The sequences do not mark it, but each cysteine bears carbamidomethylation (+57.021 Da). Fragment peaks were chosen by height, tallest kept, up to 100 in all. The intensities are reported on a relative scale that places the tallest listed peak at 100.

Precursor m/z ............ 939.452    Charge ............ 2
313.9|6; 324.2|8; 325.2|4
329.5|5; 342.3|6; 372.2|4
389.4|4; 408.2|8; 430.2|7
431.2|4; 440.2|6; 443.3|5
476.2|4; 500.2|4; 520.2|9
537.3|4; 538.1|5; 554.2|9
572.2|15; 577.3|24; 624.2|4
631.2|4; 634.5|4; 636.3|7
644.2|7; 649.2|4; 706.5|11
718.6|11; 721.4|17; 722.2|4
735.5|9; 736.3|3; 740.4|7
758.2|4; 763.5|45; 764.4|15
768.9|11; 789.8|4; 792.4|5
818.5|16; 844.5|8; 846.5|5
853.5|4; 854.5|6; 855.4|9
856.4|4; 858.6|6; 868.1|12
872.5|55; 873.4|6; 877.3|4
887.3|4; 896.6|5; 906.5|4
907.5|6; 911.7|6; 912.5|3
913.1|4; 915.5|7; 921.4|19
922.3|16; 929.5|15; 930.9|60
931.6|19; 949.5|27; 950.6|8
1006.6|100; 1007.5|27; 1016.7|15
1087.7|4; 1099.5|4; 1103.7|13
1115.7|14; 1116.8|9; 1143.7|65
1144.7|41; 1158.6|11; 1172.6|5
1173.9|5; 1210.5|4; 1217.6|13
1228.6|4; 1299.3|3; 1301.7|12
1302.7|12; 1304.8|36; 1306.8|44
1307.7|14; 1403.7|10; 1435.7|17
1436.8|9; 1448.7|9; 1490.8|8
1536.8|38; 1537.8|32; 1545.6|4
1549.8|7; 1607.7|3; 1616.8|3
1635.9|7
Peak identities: 324.2 is b3-H2O | 342.3 is b3 | 430.2 is y4 | 443.3 is b4 | 554.2 is b5-H2O | 572.2 is b5 or y10++ | 577.3 is y5 | 706.5 is y6 | 718.6 is y12++ or b6-NH3 | 735.5 is b6 | 736.3 is b6 13C | 763.5 is y7 | 764.4 is y7 13C | 768.9 is y13++ | 818.5 is y14++ | 844.5 is a7 | 854.5 is b7-H2O | 855.4 is b7-NH3 | 856.4 is b7-NH3 13C | 872.5 is b7 | 873.4 is b7 13C | 911.7 is b8-H2O | 929.5 is b8 | 930.9 is p-H2O++ | 949.5 is y8 | 950.6 is y8 13C | 1006.6 is y9 | 1007.5 is y9 13C | 1087.7 is a9 | 1115.7 is b9 | 1116.8 is b9 13C | 1143.7 is y10 | 1144.7 is y10 13C | 1172.6 is b10 | 1301.7 is b11 | 1302.7 is b11 13C | 1306.8 is y11 | 1307.7 is y11 13C | 1435.7 is y12 | 1436.8 is y12 13C | 1448.7 is b12 | 1536.8 is y13 | 1537.8 is y13 13C | 1549.8 is b13 | 1635.9 is y14
Best hit: NKVTEYHGWGEFTGPR 0.99
PTMs: none
Formula: C85H120N24O25
Explained intensity: 69%
Bond coverage: 12 of 15
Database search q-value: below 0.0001
Precursor neutral mass: 1876.889 Da
Stretches of unproven order: N1-K2, G14-R16

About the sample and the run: organism=Cutibacterium granulosum DSM 20700. Digest: trypsin. Fragmentation was carried out by CID, with Orbitrap Fusion Lumos as the instrument. Fragments were measured at unit resolution, so match them within 0.5 m/z.